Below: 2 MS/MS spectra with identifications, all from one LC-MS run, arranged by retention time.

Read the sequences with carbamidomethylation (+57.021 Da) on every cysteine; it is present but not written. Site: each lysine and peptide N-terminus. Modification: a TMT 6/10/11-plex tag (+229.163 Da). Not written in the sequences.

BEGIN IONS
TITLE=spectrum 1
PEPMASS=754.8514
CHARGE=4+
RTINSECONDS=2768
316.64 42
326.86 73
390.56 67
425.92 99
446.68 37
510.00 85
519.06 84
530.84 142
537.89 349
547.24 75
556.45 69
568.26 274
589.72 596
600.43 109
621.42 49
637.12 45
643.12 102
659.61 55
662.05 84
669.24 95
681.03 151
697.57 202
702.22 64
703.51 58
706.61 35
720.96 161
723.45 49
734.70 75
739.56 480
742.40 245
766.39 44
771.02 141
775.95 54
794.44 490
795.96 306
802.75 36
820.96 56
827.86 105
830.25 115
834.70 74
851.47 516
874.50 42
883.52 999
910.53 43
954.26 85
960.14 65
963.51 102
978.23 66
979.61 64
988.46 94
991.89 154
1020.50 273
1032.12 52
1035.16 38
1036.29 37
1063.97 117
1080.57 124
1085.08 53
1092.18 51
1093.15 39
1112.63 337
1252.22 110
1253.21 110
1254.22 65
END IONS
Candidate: CFPCPSGGCPQM[Oxidation]GHYADRYPGK
Chance of being right: 90%
Formula: C124[13C]8H196N34[15N]2O37S4; Theoretical neutral mass: 3015.3654 Da; Intensity explained: 17%; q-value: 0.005; Order taken from the database: C1-F2, P3-C4, S6-P10, M12-K22
Fragment annotation:
- 834.70: y12++
- 1063.97: y17++
- 827.86: y20+++
- 794.44: b4
- 739.56: b11++
- 954.26: y14-H2O++
- 766.39: a4
- 991.89: y15++ or b15++

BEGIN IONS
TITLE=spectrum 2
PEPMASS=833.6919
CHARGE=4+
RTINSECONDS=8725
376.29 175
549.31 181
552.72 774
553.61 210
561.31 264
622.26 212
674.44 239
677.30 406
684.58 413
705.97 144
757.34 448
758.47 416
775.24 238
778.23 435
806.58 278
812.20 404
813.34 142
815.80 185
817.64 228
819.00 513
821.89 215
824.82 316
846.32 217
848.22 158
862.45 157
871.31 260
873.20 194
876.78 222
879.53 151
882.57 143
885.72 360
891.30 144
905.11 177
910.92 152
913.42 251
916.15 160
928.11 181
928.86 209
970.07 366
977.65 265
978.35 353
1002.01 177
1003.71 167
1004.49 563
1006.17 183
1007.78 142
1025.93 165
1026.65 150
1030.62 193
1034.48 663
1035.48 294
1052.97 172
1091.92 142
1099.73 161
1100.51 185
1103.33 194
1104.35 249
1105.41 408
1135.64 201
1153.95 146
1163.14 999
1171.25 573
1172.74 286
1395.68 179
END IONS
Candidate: AAAYNLVQHGITNLCVIGGDGSLTGANIFR
Chance of being right: 90%
Formula: C143[13C]4H236N41[15N]O44S; Theoretical neutral mass: 3330.7346 Da; Intensity explained: 20%; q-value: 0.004; Order taken from the database: A1-I11, T12-L14, V16-I17, D20-G21, G25-A26, N27-R30
Fragment annotation:
- 549.31: y4
- 677.30: y6
- 778.23: y7
- 891.30: y8
- 978.35: y9
- 819.00: y16++
- 684.58: b11++
- 928.86: b15++
- 1034.48: b17++
- 1091.92: b19++

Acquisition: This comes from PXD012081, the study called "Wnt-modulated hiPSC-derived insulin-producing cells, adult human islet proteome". Organism of origin: Homo sapiens. The sample: run type: fraction series; material: hiPSC-derived pancreatic endocrine cells and adult pancreatic islets (mixed in TMT pool); extract: basic pH reversed-phase peptide fraction. The digesting enzyme was trypsin. Spectra were recorded on Orbitrap Fusion using CID fragmentation. Fragments were measured at unit resolution, so match them within 0.5 m/z.